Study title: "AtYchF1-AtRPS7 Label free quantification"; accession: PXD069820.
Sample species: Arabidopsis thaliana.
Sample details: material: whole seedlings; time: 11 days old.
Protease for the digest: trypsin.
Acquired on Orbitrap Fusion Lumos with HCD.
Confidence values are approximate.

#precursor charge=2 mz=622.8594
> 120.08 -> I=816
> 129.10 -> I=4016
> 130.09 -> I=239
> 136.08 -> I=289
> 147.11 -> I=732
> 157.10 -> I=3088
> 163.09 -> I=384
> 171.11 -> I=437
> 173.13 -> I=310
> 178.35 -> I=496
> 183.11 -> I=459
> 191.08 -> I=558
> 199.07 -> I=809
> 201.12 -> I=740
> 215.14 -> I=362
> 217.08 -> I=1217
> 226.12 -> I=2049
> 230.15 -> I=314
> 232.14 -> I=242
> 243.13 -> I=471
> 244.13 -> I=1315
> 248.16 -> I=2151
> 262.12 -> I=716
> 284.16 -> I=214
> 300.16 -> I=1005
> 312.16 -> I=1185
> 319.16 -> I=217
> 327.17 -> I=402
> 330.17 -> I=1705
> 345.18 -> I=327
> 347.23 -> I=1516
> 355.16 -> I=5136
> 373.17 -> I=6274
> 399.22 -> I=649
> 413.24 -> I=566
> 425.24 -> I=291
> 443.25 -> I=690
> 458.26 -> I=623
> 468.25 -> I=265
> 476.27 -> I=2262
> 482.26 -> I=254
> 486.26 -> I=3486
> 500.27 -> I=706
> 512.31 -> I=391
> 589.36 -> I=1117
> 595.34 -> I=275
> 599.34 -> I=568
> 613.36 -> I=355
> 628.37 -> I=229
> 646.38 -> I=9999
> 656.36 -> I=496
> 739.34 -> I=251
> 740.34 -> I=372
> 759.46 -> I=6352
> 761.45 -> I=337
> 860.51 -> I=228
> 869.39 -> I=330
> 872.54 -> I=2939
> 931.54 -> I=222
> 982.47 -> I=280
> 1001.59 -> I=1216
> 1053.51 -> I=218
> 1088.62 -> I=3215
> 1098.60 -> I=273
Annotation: 147.11 is y(1) +K; 248.16 is y(2) +T; 347.23 is y(3) +V; 476.27 is y(4) +E; 589.36 is y(5) +I; 646.38 is y(6) +G; 759.46 is y(7) +L; 872.54 is y(8) +L; 1001.59 is y(9) +E; 1088.62 is y(10) +S; 157.10 is b(1) +(carb)-L; 244.13 is b(2) +S; 373.17 is b(3) +E; 486.26 is b(4) +L; 599.34 is b(5) +L; 656.36 is b(6) +G; 1098.60 is b(10); 130.09 is y(1)-NH3; 230.15 is y(2)-H2O; 458.26 is y(4)-H2O; 628.37 is y(6)-H2O; 226.12 is b(2)-H2O; 355.16 is b(3)-H2O; 468.25 is b(4)-H2O; 129.10 is a(1); 345.18 is a(3); 171.11 is internal-LG; 173.13 is internal-VT-CO; 183.11 is internal-VT-H2O; 199.07 is internal-SE-H2O; 201.12 is internal-VT; 215.14 is internal-EL-CO; 217.08 is internal-SE; 243.13 is internal-EL; 300.16 is internal-GIE; 312.16 is internal-SEL-H2O; 330.17 is internal-SEL; 399.22 is internal-GIEV; 413.24 is internal-ELLG; 443.25 is internal-SELL
Proposed peptide: (carb)-LSELLGIEVTK
Estimated confidence: 90%
Modified residues: carbamylation on the N-terminus
Calculated monoisotopic mass: 1243.7024 Da
Matched intensity: 89%
Protein: Phosphoglycerate kinase 1, chloroplastic (PGK1, Q9LD57)
Protein positions: 159-169
Residues the ladder does not order: none